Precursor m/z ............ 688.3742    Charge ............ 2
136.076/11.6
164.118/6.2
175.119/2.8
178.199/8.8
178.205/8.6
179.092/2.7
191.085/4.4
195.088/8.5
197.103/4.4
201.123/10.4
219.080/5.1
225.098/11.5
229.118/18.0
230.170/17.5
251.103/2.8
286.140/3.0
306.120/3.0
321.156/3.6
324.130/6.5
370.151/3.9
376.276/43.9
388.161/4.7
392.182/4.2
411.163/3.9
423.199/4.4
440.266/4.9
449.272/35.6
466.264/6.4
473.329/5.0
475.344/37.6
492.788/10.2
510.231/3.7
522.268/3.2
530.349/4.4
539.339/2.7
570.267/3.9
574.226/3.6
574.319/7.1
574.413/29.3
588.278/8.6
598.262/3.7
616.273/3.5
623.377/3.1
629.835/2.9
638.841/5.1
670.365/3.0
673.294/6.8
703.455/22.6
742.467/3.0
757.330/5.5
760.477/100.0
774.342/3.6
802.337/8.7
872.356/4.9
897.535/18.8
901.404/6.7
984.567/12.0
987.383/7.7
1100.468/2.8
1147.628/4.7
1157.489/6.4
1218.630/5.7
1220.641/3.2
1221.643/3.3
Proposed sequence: VEYSHGEVVK(tmt)
Reliability: very strong
Theoretical neutral mass: 1374.7346 Da
Mass error: -0.6 ppm
Share of listed intensity explained: 80%
Bond coverage: 9 of 9
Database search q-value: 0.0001
Source protein: Complement factor H (Cfh, P06909)
Protein positions: 646-655
Species: Mus musculus
Assignments: 760.477 y5+ | 376.276 y1+ | 475.344 y2+ | 449.272 y6++ | 574.413 y3+ | 703.455 y4+ | 897.535 y6+ | 229.118 b2+ | 230.170 tag ion | 984.567 y7+ | 136.076 immonium Y | 225.098 internal SH | 201.123 a2+ | 492.788 y7++ | 802.337 b7+ | 588.278 a5+ | 195.088 internal HG | 574.319 y8++ | 673.294 b6+ | 901.404 b8+ | 324.130 internal HGE | 638.841 y9++ | 440.266 y6-H2O++ | 388.161 internal YSH | 1147.628 y8+ | 197.103 internal SH-CO | 423.199 internal HGEV | 392.182 b3+ | 411.163 internal SHGE | 370.151 internal YSH-H2O | 598.262 b5-H2O+ | 774.342 a7+ | 616.273 b5+ | 306.120 internal HGE-H2O | 286.140 internal GEV | 742.467 y5-H2O+ | 629.835 y9-H2O++ | 251.103 internal YS

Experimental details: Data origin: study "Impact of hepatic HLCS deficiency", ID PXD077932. Species sampled: Mus musculus. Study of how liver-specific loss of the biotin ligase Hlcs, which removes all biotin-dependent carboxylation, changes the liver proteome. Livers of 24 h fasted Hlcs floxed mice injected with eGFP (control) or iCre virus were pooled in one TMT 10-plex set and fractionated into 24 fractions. Conditions of this sample: run type: fraction series; material: liver; genotype: Hlcs floxed; time: 24 h fasted; tmt mix: eGFP-injected control and iCre-injected Hlcs liver knockout; fraction: 5. The peptides come from proteins digested with trypsin. The mass spectrometer used was Orbitrap Fusion Lumos, with HCD as the fragmentation method.